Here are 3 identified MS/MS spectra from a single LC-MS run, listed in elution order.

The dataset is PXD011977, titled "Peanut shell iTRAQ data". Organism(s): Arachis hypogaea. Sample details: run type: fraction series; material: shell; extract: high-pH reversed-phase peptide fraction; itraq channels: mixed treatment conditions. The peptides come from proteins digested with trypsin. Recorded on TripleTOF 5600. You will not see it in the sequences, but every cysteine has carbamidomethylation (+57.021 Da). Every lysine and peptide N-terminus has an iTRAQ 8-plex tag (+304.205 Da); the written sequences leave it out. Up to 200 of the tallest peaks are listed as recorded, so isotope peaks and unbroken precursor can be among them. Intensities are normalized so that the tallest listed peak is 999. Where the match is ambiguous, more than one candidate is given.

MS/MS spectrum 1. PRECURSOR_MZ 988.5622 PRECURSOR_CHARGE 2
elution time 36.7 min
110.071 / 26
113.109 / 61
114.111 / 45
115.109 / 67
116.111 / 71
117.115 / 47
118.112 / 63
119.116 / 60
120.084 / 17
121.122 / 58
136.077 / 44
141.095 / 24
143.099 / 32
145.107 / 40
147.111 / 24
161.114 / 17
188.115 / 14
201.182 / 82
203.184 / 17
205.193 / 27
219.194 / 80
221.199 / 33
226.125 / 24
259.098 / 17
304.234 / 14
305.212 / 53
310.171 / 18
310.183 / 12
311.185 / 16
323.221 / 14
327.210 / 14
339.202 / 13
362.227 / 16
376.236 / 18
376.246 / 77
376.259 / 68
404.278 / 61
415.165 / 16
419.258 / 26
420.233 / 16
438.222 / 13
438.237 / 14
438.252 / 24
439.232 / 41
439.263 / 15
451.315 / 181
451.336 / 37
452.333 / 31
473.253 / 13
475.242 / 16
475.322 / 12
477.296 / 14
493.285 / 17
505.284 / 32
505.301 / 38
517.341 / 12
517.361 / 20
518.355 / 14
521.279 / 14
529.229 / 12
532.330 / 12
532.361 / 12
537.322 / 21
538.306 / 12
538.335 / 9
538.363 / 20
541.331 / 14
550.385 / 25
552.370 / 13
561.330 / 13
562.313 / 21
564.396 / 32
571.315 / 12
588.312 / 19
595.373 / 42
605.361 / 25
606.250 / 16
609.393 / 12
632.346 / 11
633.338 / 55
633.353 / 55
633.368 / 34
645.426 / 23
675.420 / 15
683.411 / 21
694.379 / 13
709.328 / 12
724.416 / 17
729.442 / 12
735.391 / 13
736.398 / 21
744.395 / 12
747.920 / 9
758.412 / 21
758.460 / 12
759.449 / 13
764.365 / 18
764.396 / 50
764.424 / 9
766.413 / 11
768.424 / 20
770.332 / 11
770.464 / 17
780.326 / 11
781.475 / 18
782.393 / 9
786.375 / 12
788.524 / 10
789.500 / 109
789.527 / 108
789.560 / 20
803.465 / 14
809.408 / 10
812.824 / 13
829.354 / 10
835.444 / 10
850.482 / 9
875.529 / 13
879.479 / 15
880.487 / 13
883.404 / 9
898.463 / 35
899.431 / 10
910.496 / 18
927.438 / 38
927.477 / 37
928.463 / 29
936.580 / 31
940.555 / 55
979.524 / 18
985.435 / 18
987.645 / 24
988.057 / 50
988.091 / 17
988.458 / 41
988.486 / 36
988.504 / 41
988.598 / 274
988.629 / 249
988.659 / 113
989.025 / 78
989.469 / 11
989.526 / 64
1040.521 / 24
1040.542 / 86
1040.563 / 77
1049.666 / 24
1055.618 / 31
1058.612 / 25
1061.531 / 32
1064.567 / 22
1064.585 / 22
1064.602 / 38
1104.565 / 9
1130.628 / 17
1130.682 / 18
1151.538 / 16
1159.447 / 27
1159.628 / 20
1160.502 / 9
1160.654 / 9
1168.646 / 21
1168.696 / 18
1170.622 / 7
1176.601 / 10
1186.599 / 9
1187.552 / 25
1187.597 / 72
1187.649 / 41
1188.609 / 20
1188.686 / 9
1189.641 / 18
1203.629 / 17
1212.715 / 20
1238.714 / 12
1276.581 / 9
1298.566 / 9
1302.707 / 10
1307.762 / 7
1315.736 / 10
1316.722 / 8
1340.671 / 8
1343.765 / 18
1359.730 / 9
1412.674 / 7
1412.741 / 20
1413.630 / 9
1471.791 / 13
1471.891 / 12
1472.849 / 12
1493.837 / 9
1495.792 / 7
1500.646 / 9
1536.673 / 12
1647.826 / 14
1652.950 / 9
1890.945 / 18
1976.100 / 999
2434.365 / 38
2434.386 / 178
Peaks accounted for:
m/z 451.315: y1+
m/z 564.396: y2+
m/z 789.500: y4+
m/z 936.580: y5+
m/z 1049.666: y6+
m/z 1212.715: y7+
m/z 1343.765: y8+
m/z 376.246: b1+
m/z 505.284: b2+
m/z 562.313: b3+
m/z 633.353: b4+
m/z 764.396: b5+
m/z 927.438: b6+
m/z 1040.542: b7+
m/z 1187.597: b8+
m/z 1412.741: b10+
m/z 675.420: y3-NH3+
m/z 477.296: a2+
m/z 736.398: a5+
m/z 1976.100: precursor+
m/z 339.202: PQI internal
m/z 136.077: imm. Y
m/z 305.212: whole tag
m/z 113.109: reporter
m/z 114.111: reporter
m/z 115.109: reporter
m/z 116.111: reporter
m/z 117.115: reporter
m/z 118.112: reporter
m/z 119.116: reporter
m/z 121.122: reporter
m/z 1188.609: b8+ isotope
Leading candidate: AEGAMYLFPQIK, 99%
Modified residues: only the fixed ones | Elemental formula: C78[13C]14H146N20[15N]2O23S | Residues whose order the peaks leave open: P9-Q10

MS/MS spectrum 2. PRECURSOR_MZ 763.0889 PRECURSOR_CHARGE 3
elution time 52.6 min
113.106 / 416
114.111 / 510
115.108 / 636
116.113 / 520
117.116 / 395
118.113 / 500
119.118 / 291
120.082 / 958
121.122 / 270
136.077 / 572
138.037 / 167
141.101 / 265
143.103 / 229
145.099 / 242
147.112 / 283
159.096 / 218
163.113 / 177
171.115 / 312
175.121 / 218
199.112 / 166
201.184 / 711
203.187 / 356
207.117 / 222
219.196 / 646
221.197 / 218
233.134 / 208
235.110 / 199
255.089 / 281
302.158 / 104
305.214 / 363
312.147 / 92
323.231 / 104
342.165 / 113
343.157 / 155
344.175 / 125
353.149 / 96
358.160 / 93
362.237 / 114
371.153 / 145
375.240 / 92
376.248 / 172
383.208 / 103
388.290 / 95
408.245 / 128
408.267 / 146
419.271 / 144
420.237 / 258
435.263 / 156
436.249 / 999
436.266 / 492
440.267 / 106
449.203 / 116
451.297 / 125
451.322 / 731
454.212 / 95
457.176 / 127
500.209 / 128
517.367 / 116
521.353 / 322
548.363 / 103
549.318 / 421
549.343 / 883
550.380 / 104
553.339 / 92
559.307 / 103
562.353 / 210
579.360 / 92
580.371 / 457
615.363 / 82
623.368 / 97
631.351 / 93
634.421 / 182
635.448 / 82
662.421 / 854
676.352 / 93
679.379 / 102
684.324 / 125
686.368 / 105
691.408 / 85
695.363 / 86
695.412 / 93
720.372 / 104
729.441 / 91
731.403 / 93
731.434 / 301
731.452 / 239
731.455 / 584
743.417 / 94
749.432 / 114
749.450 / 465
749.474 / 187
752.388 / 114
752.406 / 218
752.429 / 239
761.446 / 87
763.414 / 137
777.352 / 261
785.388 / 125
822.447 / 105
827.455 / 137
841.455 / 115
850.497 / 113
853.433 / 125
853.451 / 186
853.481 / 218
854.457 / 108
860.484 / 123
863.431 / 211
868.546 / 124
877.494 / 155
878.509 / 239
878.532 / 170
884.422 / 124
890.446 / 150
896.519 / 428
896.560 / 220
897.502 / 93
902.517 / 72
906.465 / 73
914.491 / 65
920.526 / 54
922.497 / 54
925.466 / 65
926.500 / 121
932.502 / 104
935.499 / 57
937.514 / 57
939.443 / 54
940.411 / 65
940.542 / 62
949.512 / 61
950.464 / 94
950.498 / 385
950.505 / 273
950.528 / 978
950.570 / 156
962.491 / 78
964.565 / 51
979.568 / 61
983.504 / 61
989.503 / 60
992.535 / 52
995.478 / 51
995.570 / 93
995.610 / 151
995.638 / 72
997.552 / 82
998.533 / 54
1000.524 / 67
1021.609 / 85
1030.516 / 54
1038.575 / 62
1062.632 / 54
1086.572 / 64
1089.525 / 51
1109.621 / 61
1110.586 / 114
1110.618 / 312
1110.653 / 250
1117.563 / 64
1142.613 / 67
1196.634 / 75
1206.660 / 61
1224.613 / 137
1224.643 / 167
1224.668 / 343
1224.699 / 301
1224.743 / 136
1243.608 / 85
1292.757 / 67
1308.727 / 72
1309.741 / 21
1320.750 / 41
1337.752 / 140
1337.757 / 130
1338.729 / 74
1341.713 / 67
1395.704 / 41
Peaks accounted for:
m/z 451.322: y1+
m/z 580.371: y2+
m/z 752.406: y4+
m/z 853.451: y5+
m/z 950.505: y6+
m/z 926.500: y14++
m/z 436.249: b1+
m/z 549.343: b2+
m/z 662.421: b3+
m/z 749.450: b4+
m/z 896.519: b5+
m/z 995.570: b6+
m/z 1110.618: b7+
m/z 1224.668: b8+
m/z 1337.752: b9+
m/z 562.353: y2-H2O+
m/z 932.502: y6-H2O+
m/z 731.434: b4-H2O+
m/z 878.509: b5-H2O+
m/z 1206.660: b8-H2O+
m/z 634.421: a3+
m/z 1309.741: a9+
m/z 371.153: PTGD internal
m/z 449.203: SFVD internal
m/z 305.214: whole tag
m/z 113.106: reporter
m/z 114.111: reporter
m/z 115.108: reporter
m/z 116.113: reporter
m/z 117.116: reporter
m/z 118.113: reporter
m/z 119.118: reporter
m/z 121.122: reporter
m/z 854.457: y5+ isotope
Leading candidate: MLISFVDNLPTGDEK, 99%
Modified residues: only the fixed ones | Elemental formula: C88[13C]14H167N23[15N]2O31S | Residues whose order the peaks leave open: G12-D13

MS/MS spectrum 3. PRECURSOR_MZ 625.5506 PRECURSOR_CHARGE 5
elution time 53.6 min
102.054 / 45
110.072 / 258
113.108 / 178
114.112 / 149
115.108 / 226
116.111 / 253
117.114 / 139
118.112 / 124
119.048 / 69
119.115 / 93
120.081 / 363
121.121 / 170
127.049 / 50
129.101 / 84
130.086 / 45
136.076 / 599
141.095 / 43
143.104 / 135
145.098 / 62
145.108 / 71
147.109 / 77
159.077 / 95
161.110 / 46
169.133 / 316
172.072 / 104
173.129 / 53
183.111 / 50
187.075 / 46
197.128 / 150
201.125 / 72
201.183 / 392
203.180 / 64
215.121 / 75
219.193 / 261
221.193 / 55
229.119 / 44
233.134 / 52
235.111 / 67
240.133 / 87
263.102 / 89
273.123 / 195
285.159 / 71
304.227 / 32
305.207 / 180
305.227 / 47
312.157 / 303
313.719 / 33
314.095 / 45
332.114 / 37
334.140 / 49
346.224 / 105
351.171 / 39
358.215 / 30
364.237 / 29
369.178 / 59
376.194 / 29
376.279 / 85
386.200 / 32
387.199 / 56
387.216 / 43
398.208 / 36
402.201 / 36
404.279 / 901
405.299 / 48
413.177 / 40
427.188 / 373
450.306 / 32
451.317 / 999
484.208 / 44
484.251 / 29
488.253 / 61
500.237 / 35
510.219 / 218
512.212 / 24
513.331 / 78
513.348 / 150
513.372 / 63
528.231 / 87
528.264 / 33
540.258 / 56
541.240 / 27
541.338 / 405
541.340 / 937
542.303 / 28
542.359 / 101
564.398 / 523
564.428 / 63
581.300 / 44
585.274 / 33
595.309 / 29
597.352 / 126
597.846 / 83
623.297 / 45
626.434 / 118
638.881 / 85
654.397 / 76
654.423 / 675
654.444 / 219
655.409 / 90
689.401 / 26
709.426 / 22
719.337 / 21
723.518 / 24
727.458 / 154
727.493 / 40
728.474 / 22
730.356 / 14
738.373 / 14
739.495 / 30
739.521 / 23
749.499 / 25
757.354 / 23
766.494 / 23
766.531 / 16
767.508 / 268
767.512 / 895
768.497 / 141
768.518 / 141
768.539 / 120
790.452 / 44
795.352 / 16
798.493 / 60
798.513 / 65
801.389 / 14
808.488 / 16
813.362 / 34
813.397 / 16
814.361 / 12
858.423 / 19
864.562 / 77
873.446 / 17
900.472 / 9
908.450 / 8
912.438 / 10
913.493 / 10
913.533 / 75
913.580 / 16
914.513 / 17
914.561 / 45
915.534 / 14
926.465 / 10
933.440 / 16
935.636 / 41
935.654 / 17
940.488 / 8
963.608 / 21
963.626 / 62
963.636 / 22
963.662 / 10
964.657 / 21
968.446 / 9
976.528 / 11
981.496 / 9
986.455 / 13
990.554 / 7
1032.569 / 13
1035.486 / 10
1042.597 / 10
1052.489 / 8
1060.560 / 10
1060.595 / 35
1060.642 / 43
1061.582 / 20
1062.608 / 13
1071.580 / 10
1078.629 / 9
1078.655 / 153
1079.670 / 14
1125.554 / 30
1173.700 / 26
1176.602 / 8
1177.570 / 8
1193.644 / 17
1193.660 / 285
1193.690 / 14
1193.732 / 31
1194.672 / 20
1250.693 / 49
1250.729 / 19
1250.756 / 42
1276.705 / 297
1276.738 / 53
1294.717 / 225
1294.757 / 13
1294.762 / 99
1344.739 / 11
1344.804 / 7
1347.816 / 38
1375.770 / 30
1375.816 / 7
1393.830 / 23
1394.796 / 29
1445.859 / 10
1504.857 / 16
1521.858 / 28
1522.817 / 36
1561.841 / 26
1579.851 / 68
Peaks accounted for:
m/z 451.317: y1+
m/z 564.398: y2+
m/z 727.458: y3+
m/z 364.237: y3++
m/z 798.493: y4+
m/z 913.533: y5+
m/z 1060.595: y6+
m/z 1173.700: y7+
m/z 1344.739: y9+
m/z 404.279: b1+
m/z 541.340: b2+
m/z 654.423: b3+
m/z 767.508: b4+
m/z 864.562: b5+
m/z 963.626: b6+
m/z 1078.655: b7+
m/z 1193.660: b8+
m/z 597.352: b8++
m/z 1294.717: b9+
m/z 1522.817: b11+
m/z 1579.851: b12+
m/z 1032.569: b17++
m/z 1042.597: y6-H2O+
m/z 749.499: b4-H2O+
m/z 1060.642: b7-H2O+
m/z 1276.705: b9-H2O+
m/z 1375.770: b10-H2O+
m/z 1561.841: b12-H2O+
m/z 376.279: a1+
m/z 513.348: a2+
m/z 935.636: a6+
m/z 159.077: TG internal
m/z 169.133: PV-CO internal
m/z 172.072: GN internal
m/z 197.128: PV internal
m/z 229.119: VE internal
m/z 263.102: FD internal
m/z 334.140: FDA internal
m/z 386.200: TGNL internal
m/z 528.231: PVDDT internal
m/z 102.054: imm. E
m/z 110.072: imm. H
m/z 136.076: imm. Y
m/z 113.108: reporter
m/z 114.112: reporter
m/z 115.108: reporter
m/z 116.111: reporter
m/z 117.114: reporter
m/z 118.112: reporter
m/z 119.115: reporter
m/z 121.121: reporter
m/z 768.518: b4+ isotope
m/z 1194.672: b8+ isotope
Leading candidate: VHILPVDDTVEGVTGNLFDAYLK, 99%
Modified residues: only the fixed ones | Elemental formula: C129[13C]14H227N33[15N]2O42 | Residues whose order the peaks leave open: V10-E11, V13-T14, G15-N16